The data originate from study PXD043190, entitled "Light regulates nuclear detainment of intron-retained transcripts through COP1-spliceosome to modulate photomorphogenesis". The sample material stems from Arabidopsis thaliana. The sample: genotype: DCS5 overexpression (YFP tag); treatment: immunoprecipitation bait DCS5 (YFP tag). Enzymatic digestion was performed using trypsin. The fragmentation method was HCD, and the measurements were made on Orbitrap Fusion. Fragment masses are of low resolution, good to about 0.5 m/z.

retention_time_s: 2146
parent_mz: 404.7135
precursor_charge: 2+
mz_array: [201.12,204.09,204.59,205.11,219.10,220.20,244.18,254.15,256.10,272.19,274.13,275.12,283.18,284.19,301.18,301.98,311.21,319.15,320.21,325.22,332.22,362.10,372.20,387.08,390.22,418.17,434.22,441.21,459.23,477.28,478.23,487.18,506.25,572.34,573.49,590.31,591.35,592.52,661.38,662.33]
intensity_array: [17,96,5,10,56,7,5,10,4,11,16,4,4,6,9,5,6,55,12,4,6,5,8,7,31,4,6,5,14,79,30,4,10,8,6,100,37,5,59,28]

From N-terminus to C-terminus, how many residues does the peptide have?
Its length is 8 residues.

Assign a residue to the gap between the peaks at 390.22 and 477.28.
The spacing of 87.06 matches serine (S), whose residue mass is 87.03.

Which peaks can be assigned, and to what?
204.09,y2 +GK
319.15,y3 +D
390.22,y4 +A
477.28,y5 +S
590.31,y6 +L
661.38,y7 +A
219.10,b2 +FA
332.22,b3 +L
662.33,b7
301.18,y3-H2O
372.20,y4-H2O
459.23,y5-H2O
572.34,y6-H2O
201.12,b2-H2O
478.23,y5 isotope
591.35,y6 isotope

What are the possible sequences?
FALSADGK [0.99]

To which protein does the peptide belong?
Phosphoglucan phosphatase LSF1, chloroplastic (LSF1, F4J117), residues 89 to 96; number of other genes with the same peptide: 2.